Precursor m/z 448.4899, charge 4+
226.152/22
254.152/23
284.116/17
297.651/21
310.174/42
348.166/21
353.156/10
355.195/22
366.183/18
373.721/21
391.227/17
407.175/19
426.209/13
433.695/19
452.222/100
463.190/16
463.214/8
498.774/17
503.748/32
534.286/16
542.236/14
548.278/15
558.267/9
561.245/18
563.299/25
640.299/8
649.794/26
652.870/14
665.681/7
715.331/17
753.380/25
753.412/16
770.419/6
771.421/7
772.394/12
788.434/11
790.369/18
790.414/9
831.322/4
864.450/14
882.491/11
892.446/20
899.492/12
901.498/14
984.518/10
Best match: ESRGEVLKPETINYR [good]
Chemical formula: C77H127N23O26
Calculated mass: 1789.9323 Da
Error: -1.0 ppm
Explained intensity: 30%
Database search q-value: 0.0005
Protein: DNA-directed RNA polymerase subunit beta' (rpoC, A5FIJ4)
Position in protein: 33-47
Precursor neutral mass: 1789.930 Da
Marked peaks: 355.195 (int KPE) | 452.222 (y3) | 498.774 (b9 2+) | 548.278 (y4-NH3) | 563.299 (b10 2+) | 640.299 (b6-H2O) | 753.380 (b7-H2O) | 892.446 (y7) | 899.492 (b8)

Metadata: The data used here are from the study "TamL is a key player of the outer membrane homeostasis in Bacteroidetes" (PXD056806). Organism of origin: Flavobacterium johnsoniae. Experimental condition: medium: CYE medium. Cleavage enzyme: trypsin. Data were collected on timsTOF Pro.